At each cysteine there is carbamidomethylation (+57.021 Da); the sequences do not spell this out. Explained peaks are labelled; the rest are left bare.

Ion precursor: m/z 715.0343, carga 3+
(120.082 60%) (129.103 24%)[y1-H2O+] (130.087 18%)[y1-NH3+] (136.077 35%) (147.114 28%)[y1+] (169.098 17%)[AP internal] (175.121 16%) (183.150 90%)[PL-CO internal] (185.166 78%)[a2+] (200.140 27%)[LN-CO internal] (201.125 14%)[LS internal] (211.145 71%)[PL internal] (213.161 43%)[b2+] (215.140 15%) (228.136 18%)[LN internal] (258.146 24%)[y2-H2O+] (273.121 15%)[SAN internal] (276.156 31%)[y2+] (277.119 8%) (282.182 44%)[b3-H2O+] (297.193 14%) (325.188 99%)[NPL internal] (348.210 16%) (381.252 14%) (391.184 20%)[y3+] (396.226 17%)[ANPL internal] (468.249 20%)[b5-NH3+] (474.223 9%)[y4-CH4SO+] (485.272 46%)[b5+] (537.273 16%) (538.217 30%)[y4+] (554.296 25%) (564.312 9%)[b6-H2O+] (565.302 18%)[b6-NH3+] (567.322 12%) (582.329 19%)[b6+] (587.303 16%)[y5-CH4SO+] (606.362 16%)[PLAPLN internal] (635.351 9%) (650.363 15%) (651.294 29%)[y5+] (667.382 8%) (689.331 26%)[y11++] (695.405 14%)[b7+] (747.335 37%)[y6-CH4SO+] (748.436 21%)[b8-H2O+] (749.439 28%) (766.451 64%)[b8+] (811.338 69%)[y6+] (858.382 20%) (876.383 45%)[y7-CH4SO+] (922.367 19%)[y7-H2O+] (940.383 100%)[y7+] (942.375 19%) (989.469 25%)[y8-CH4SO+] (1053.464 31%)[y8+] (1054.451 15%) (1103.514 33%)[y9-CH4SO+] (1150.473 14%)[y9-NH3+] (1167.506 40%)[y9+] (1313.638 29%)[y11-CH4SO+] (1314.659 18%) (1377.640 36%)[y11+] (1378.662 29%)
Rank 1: VLSANPLAPLNIECLM[+15.9949]DEK
Estimated confidence: 0.99
Formula: C92H155N23O31S2; Theoretical neutral mass: 2142.0701 Da; Precursor error: +5.1 ppm; Explained intensity: 79%; Backbone bonds with an ion: 14 of 18; Observed mass: 2142.081 Da; Stretches of unproven order: V1-L2, S3-N5, P9-L10

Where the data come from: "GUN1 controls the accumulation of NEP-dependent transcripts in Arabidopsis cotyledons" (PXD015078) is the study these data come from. The sample was obtained from Arabidopsis thaliana. The sample: strain: Col-0; genotype: wild type; material: seedlings (cotyledons); treatment: lincomycin; time: 6 days after sowing; extract: soluble protein fraction. For digestion, trypsin was used. Instrument: Q Exactive.